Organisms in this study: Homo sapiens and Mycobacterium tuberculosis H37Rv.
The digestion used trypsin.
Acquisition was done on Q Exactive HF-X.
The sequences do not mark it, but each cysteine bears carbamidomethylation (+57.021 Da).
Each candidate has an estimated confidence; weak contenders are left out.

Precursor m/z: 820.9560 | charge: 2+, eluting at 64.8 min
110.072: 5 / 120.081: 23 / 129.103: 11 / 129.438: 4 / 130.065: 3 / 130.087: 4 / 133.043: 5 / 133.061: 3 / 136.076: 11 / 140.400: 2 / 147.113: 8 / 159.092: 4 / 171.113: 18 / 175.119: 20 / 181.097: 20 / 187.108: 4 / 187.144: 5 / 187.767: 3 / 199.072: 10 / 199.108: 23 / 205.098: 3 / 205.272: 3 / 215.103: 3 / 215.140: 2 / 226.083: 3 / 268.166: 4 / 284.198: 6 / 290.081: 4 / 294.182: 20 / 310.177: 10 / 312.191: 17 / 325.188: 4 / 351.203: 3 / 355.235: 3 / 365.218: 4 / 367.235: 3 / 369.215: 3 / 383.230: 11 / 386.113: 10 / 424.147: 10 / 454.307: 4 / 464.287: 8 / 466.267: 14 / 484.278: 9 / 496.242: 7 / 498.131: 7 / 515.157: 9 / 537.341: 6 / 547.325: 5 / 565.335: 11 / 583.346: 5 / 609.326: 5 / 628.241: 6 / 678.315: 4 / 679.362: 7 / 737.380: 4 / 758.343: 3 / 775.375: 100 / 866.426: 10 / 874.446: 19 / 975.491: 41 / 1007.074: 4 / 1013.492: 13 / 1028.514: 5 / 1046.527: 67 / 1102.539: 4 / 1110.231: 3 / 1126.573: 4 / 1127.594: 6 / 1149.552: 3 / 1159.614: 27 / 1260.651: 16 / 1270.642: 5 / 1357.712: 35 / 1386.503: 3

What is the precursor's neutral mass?
1639.897 Da, where the mass equals 2 times (m/z − 1.00728).

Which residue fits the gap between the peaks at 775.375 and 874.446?
The gap comes to 99.071. The residue that fits is valine (V), residue mass 99.068.

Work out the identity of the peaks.
175.119 is y1 | 678.315 is y5 | 775.375 is y6 | 874.446 is y7 | 975.491 is y8 | 1046.527 is y9 | 1159.614 is y10 | 1260.651 is y11 | 1357.712 is y12 | 679.362 is y12^2 | 171.113 is b2 | 284.198 is b3 | 758.343 is y6-NH3 | 1028.514 is y9-H2O | 464.287 is b5-H2O | 181.097 is int PT-H2O | 187.144 is int TI-CO | 199.108 is int PT | 215.140 is int TI | 268.166 is int GIP | 294.182 is int IPT-H2O | 312.191 is int IPT | 369.215 is int GIPT | 383.230 is int PTIA | 484.278 is int PTIAT | 583.346 is int PTIATV | 159.092 is immonium W

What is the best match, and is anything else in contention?
LGIPTIATVPWTTDR
ID confidence: firm

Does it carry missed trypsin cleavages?
No, none.

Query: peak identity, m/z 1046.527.
The ion y9 gives the peak at m/z 1046.527; it corresponds to the last 9 residues (ATVPWTTDR), charge 1+.